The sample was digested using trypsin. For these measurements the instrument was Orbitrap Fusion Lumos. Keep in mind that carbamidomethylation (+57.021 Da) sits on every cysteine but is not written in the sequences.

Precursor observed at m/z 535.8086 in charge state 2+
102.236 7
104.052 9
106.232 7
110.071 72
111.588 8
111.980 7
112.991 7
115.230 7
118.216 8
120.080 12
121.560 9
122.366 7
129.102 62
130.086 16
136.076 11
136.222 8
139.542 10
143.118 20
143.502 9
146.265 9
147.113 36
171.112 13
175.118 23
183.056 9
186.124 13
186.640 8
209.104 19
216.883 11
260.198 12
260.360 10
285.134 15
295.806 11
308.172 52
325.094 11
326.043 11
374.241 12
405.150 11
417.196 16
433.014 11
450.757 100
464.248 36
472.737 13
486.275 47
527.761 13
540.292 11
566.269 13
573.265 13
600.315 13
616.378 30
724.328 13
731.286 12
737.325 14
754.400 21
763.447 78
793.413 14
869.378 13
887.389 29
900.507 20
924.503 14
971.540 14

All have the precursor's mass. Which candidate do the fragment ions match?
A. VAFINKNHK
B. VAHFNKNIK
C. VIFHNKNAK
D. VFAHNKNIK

Pick B, VAHFNKNIK. The number of matched b and y ions is 7 for A, 12 for B, 4 for C and 7 for D.

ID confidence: 0.99
Explained peaks: 110.071 -> H immonium, 120.080 -> F immonium, 129.102 -> y1-H2O, 130.086 -> y1-NH3, 143.118 -> a2, 147.113 -> y1, 171.112 -> b2, 209.104 -> AH internal, 260.198 -> y2, 285.134 -> HF internal, 308.172 -> b3, 374.241 -> y3, 450.757 -> y7++, 486.275 -> y8++, 616.378 -> y5, 763.447 -> y6, 793.413 -> b7-H2O, 900.507 -> y7, 924.503 -> b8, 971.540 -> y8